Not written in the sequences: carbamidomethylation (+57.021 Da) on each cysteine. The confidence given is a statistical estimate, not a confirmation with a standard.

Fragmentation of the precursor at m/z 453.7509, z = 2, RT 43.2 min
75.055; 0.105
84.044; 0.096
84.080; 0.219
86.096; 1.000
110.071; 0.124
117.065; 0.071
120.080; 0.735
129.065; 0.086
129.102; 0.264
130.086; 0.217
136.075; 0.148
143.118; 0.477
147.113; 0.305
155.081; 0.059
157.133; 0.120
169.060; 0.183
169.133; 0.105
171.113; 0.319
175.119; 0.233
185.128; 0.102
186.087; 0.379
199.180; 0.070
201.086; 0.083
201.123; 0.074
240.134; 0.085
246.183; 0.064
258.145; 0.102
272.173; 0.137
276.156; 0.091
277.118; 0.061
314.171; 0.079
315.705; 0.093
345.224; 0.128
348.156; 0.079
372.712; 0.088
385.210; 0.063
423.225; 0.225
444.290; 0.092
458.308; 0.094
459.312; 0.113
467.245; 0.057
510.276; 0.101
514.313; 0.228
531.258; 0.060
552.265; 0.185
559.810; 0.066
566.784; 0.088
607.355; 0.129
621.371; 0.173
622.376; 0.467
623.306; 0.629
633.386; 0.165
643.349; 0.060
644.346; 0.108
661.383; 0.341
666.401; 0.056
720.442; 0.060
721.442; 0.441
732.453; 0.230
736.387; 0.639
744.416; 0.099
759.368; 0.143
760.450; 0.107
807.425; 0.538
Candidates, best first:
  VAIAEFEK: near certain
Precursor error: +1.6 ppm; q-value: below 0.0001
Ion assignments: {"imm L/I": 86.096, "imm F": 120.080, "y6": 736.387, "y5": 623.306, "y7": 807.425, "a2": 143.118, "b2": 171.113, "y1": 147.113, "y1-H2O": 129.102, "y3": 423.225, "imm K-NH3": 84.080, "y1-NH3": 130.086, "y4": 552.265, "internal AI-CO": 157.133, "internal AI": 185.128, "y2-H2O": 258.145, "imm E-H2O": 84.044, "y2": 276.156, "internal AE": 201.086, "internal AEF": 348.156, "internal IAE": 314.171, "internal AIAE": 385.210, "internal EF": 277.118}

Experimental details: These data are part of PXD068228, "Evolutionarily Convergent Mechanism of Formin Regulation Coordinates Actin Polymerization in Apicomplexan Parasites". The origin of the sample is Toxoplasma gondii ME49. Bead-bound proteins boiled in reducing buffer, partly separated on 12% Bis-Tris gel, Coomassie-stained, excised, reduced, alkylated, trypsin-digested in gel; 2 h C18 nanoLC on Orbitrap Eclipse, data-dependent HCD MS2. Experimental condition: strain: ME49; extract: in-gel tryptic digest. Protein cleavage by trypsin. Measurements were performed with Orbitrap Eclipse as the instrument.